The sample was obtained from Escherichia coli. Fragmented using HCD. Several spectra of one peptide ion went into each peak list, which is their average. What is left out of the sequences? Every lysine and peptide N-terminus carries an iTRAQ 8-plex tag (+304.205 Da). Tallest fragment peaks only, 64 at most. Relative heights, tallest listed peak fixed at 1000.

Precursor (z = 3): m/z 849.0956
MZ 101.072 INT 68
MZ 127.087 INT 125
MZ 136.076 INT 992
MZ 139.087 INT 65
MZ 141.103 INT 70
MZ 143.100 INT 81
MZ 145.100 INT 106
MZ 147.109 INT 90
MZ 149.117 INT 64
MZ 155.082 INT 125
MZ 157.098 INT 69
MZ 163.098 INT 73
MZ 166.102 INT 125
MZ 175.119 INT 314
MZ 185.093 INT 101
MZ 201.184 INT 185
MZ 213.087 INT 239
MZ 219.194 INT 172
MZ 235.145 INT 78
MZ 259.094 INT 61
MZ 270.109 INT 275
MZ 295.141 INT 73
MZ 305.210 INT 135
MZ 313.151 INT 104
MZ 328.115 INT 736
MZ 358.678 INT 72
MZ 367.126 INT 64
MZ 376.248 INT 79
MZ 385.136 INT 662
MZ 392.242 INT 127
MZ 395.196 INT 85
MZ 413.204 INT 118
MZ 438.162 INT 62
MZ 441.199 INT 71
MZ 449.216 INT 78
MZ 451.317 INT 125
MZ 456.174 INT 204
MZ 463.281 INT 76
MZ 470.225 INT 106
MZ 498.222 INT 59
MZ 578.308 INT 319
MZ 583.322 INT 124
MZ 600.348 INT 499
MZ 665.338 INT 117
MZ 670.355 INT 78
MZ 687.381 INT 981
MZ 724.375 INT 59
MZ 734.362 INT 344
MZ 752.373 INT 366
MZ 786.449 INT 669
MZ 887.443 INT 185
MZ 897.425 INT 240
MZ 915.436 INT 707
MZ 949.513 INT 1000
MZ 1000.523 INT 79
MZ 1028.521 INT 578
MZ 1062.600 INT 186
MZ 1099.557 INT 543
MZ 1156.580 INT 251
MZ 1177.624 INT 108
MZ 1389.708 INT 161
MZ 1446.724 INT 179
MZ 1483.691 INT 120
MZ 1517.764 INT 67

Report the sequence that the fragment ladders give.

The precursor has m/z 849.0956 and charge 3+, which gives a neutral mass of 2544.265 Da.

The y series goes from the C-terminus, and its starting value is water plus a proton (19.018):
y1 175.119: +156.101 = R
y? 600.348: +425.229 = a gap, left open
y? 687.381: +87.033 = S
y? 786.449: +99.068 = V
y? 949.513: +163.064 = Y
y? 1062.600: +113.087 = L/I
y? 1177.624: +115.024 = D
y? 1389.708: +212.084 = perhaps D + P (order unknown)
y? 1446.724: +57.016 = G
y? 1517.764: +71.040 = A
Subtract the last y ion from the whole peptide (MH+): 1027.51 = a gap, left open

b ions in order from the N-terminus, measured from a proton (1.007):
b1 392.242: +391.235 = S with the terminal +304.21
b2 463.281: +71.039 = A
b3 578.308: +115.027 = D
b4 665.338: +87.030 = S
b5 752.373: +87.035 = S
b6 915.436: +163.063 = Y
b7 1028.521: +113.085 = L/I
b8 1099.557: +71.036 = A
b9 1156.580: +57.023 = G
b? 1483.691: +327.111 = a gap, left open

Result: SADSSYLAG[212.084 Da]DLYVS[425.229 Da]R, incomplete where a mass is shown. L = Leu or Ile.

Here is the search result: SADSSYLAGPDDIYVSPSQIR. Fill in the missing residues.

212.084 = PD (calculated 212.080)
425.229 = PSQI (calculated 425.227)
Peptide mass: 2544.265 Da (calculated).

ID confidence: firm, 99%
Marked peaks: y1 +R = 175.119, y5 = 600.348, y6 +S = 687.381, y7 +V = 786.449, y8 +Y = 949.513, y9 +I = 1062.600, y10 +D = 1177.624, y12 +PD = 1389.708, y13 +G = 1446.724, y14 +A = 1517.764, b1 +S = 392.242, b2 +A = 463.281, b3 +D = 578.308, b4 +S = 665.338, b5 +S = 752.373, b6 +Y = 915.436, b7 +L = 1028.521, b8 +A = 1099.557, b9 +G = 1156.580, b12 +PDD = 1483.691, y5-NH3 = 583.322, y6-NH3 = 670.355, b5-H2O = 734.362, a5 = 724.375, a6 = 887.443, a7 = 1000.523, internal GP-CO = 127.087, internal GP = 155.082, internal SP-CO = 157.098, internal SP = 185.093, internal PD = 213.087, internal GPD = 270.109, internal PSQ-H2O = 295.141, internal PSQ = 313.151, internal PDD = 328.115, internal GPDD = 385.136, internal PDDI = 441.199, imm(Q) = 101.072, imm(Y) = 136.076, tag ion = 305.210